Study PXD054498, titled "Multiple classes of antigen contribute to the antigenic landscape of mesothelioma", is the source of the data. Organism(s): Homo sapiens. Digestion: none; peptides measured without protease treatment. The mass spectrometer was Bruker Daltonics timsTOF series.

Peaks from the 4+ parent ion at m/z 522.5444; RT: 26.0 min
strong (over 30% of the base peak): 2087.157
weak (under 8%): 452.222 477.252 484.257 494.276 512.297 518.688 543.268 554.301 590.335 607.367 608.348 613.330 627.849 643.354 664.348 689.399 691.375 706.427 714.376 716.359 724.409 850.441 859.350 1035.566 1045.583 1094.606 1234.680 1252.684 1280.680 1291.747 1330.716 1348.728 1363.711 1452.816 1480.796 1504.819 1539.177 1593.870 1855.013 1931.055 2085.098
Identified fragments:
494.276	y3
607.367	y4
706.427	y5
554.301	y8++
1348.728	y10
1504.819	y11
1094.606	b9
1280.680	b10
691.375	b11++
1480.796	b12
1593.870	b13
477.252	y3-NH3
590.335	y4-NH3
689.399	y5-NH3
1330.716	y10-H2O
1855.013	y14-NH3
850.441	b7-NH3
1363.711	b11-H2O
1252.684	a10
1452.816	a12
2087.157	prec
Assignment: SKRNPRQINWTVLYRR - near certain
Theoretical neutral mass: 2086.1661 Da | Species: Homo sapiens | Precursor neutral mass: 2086.148 Da | Order taken from the database: S1-P5, Q7-I8, Y14-R16